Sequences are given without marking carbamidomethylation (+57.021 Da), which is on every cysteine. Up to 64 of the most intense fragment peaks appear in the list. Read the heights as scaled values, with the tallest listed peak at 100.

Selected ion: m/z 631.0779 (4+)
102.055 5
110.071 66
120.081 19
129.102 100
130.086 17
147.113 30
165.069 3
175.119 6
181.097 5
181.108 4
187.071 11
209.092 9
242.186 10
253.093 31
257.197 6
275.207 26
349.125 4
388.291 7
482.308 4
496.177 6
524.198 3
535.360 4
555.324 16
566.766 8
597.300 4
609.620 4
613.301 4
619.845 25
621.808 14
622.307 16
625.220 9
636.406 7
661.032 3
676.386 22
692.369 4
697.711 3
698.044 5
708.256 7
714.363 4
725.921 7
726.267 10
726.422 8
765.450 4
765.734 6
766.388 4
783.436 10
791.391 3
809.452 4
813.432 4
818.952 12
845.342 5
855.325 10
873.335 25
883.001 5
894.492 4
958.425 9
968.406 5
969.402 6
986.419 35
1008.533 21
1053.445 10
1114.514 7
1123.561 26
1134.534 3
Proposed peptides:
#1 EPGEESQKADVLEGTAERLPPIR (highly likely)
Chemical formula: C107H177N31O39; Calculated mass: 2520.2820 Da; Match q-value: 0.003; Protein match: Myosin light chain kinase 3 (MYLK3, Q32MK0); Location: 186-208; Order not fixed by the main ion series: E1-P2, G3-Q7, G14-L19, P20-I22
Ion assignments:
102.055 5 a1+
110.071 66 ?
120.081 19 ?
129.102 100 ?
130.086 17 ?
147.113 30 ?
165.069 3 ?
175.119 6 y1+
181.097 5 ?
181.108 4 ?
187.071 11 ?
209.092 9 b2-H2O+
242.186 10 ?
253.093 31 ?
257.197 6 ?
275.207 26 ?
349.125 4 ?
388.291 7 ?
482.308 4 y4+
496.177 6 ?
524.198 3 b5-H2O+
535.360 4 ?
555.324 16 y10++
566.766 8 ?
597.300 4 ?
609.620 4 ?
613.301 4 ?
619.845 25 y11++
621.808 14 ?
622.307 16 ?
625.220 9 ?
636.406 7 ?
661.032 3 ?
676.386 22 y12++
692.369 4 ?
697.711 3 ?
698.044 5 ?
708.256 7 ?
714.363 4 ?
725.921 7 y13++
726.267 10 ?
726.422 8 y13++ M+1
765.450 4 ?
765.734 6 y21+++
766.388 4 ?
783.436 10 y14++
791.391 3 ?
809.452 4 ?
813.432 4 ?
818.952 12 y15++
845.342 5 ?
855.325 10 ?
873.335 25 ?
883.001 5 y16++
894.492 4 ?
958.425 9 ?
968.406 5 ?
969.402 6 ?
986.419 35 ?
1008.533 21 ?
1053.445 10 b10-H2O+
1114.514 7 ?
1123.561 26 ?
1134.534 3 ?

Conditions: Species sampled: Homo sapiens. Conditions of this sample: material: right atrium biopsy; clinical group: mitral valve regurgitation; fraction: 2. Protein cleavage by trypsin. The mass spectrometer used was Q Exactive, with HCD as the fragmentation method.